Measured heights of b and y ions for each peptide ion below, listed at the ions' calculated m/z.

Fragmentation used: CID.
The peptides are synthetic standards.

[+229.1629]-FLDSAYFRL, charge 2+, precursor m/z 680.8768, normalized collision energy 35
377.239 <9> <b1>, 435.271 <1> <y3>, 490.323 <7> <b2>, 598.335 <2> <y4>
605.350 <98> <b3>, 615.329 <28> <b8++>, 669.372 <2> <y5>, 692.382 <3> <b4>
756.404 <100> <y6>, 763.419 <17> <b5>, 871.431 <12> <y7>, 926.482 <24> <b6>
984.515 <13> <y8>, 1073.551 <9> <b7>

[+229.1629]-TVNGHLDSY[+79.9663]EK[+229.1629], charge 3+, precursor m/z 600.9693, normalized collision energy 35
331.218 <5> <b1>, 369.708 <49> <b5++>, 376.276 <21> <y1>, 418.194 <8> <y4++>
426.250 <19> <b6++>, 430.286 <5> <b2>, 475.707 <13> <y5++>, 483.764 <100> <b7++>
505.318 <23> <y2>, 527.280 <12> <b8++>, 532.249 <9> <y6++>, 544.329 <19> <b3>
629.289 <3> <y8++>, 648.795 <5> <b9++>, 686.311 <2> <y9++>, 713.316 <12> <b10++>
735.845 <3> <y10++>, 738.410 <26> <b5>, 748.348 <14> <y3>, 835.380 <50> <y4>
851.494 <3> <b6>, 950.407 <41> <y5>, 966.521 <2> <b7>, 1063.491 <9> <y6>

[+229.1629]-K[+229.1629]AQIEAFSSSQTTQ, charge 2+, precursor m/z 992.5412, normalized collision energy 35
349.172 <2> <y3>, 477.230 <3> <y4>, 564.262 <2> <y5>, 587.428 <22> <b1>
623.882 <40> <b7++>, 651.294 <2> <y6>, 658.465 <24> <b2>, 667.398 <35> <b8++>
710.914 <23> <b9++>, 738.326 <5> <y7>, 754.430 <31> <b10++>, 786.524 <28> <b3>
818.459 <88> <b11++>, 868.983 <100> <b12++>, 885.395 <8> <y8>, 899.608 <36> <b4>
919.507 <45> <b13++>, 956.432 <9> <y9>, 1028.651 <58> <b5>, 1085.475 <3> <y10>
1099.688 <49> <b6>, 1246.756 <71> <b7>, 1333.788 <28> <b8>, 1397.654 <2> <y13>
1420.820 <17> <b9>, 1507.852 <14> <b10>, 1635.911 <16> <b11>, 1736.958 <5> <b12>
1838.006 <1> <b13>

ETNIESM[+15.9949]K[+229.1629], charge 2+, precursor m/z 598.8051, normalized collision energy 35
231.098 <2> <b2>, 345.140 <10> <b3>, 376.276 <34> <y1>, 426.739 <7> <y5++>
458.225 <21> <b4>, 483.760 <23> <y6++>, 523.311 <25> <y2>, 534.284 <5> <y7++>
587.267 <17> <b5>, 610.343 <76> <y3>, 674.299 <6> <b6>, 739.386 <100> <y4>
821.335 <5> <b7>, 852.470 <7> <y5>, 966.513 <3> <y6>

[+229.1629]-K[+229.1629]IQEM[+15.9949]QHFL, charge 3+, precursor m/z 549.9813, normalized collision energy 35
279.170 <16> <y2>, 350.760 <2> <b2++>, 414.789 <3> <b3++>, 416.229 <5> <y3>
479.310 <16> <b4++>, 552.828 <3> <b5++>, 616.857 <58> <b6++>, 685.387 <100> <b7++>
691.323 <2> <y5>

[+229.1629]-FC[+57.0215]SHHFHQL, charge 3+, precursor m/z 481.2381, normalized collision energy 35
260.160 <4> <y2>, 341.177 <8> <y5++>, 377.239 <1> <b1>, 381.184 <7> <b4++>
397.219 <4> <y3>, 409.706 <3> <y6++>, 449.713 <16> <b5++>, 453.222 <3> <y7++>
523.247 <16> <b6++>, 537.269 <1> <b2>, 544.288 <11> <y4>, 591.777 <100> <b7++>
624.301 <4> <b3>, 655.806 <34> <b8++>, 681.347 <7> <y5>, 761.360 <11> <b4>
898.419 <1> <b5>, 1045.488 <3> <b6>

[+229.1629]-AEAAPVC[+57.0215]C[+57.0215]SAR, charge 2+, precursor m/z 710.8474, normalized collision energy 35
246.156 <2> <y2>, 301.207 <19> <b1>, 333.188 <3> <y3>, 376.663 <2> <y6++>
425.189 <1> <y7++>, 430.250 <58> <b2>, 493.219 <7> <y4>, 501.287 <52> <b3>
572.324 <100> <b4>, 653.249 <8> <y5>, 669.377 <7> <b5>, 752.318 <3> <y6>
768.445 <31> <b6>, 849.371 <94> <y7>, 920.408 <40> <y8>, 928.476 <14> <b7>
991.445 <59> <y9>, 1088.507 <6> <b8>, 1120.487 <37> <y10>, 1175.539 <8> <b9>
1246.576 <14> <b10>

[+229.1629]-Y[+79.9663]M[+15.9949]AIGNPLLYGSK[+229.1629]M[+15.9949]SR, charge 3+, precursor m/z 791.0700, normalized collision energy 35
262.151 <2> <y2>, 383.726 <4> <y4++>, 409.186 <4> <y3>, 427.242 <4> <y5++>
455.753 <15> <y6++>, 473.200 <21> <b1>, 620.235 <11> <b2>, 650.368 <11> <y9++>
691.272 <34> <b3>, 698.895 <88> <y10++>, 755.916 <54> <y11++>, 766.444 <26> <y4>
784.427 <10> <y12++>, 804.356 <36> <b4>, 840.969 <26> <y13++>, 853.476 <11> <y5>
861.378 <33> <b5>, 876.487 <33> <y14++>, 910.498 <32> <y6>, 950.005 <18> <y15++>
975.421 <100> <b6>, 982.012 <7> <b13++>, 1055.530 <18> <b14++>, 1072.474 <8> <b7>
1073.561 <43> <y7>, 1099.046 <19> <b15++>, 1185.558 <11> <b8>, 1186.645 <29> <y8>
1298.642 <10> <b9>, 1299.729 <7> <y9>, 1396.782 <5> <y10>, 1461.705 <5> <b10>
1518.727 <2> <b11>, 1567.846 <2> <y12>, 1605.759 <1> <b12>

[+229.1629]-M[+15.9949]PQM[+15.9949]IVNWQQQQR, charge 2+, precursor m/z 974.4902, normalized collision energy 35
377.206 <33> <b1>, 786.391 <67> <y12++>, 987.476 <33> <y7>, 1571.775 <100> <y12>

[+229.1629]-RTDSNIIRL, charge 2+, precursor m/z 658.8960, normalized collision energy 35
386.271 <2> <b1>, 402.214 <1> <b5++>, 458.756 <3> <b6++>, 515.298 <4> <b7++>
593.349 <28> <b8++>, 602.346 <100> <b3>, 628.414 <5> <y5>, 715.446 <22> <y6>
830.473 <1> <y7>, 916.505 <2> <b6>, 931.521 <4> <y8>, 1029.589 <3> <b7>

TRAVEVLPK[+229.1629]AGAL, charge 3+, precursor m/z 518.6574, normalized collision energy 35
203.139 <5> <y2>, 260.160 <2> <y3>, 329.193 <10> <b3>, 331.198 <12> <y4>
385.232 <44> <b7++>, 393.258 <100> <y6++>, 428.262 <5> <b4>, 433.758 <5> <b8++>
449.800 <29> <y7++>, 499.334 <10> <y8++>, 557.304 <7> <b5>, 563.855 <5> <y9++>
612.387 <63> <b9++>, 613.390 <10> <y10++>, 647.906 <46> <b10++>, 648.908 <7> <y11++>
656.373 <37> <b6>, 676.417 <39> <b11++>, 688.456 <5> <y5>, 711.935 <85> <b12++>
769.457 <34> <b7>, 785.508 <49> <y6>, 898.592 <5> <y7>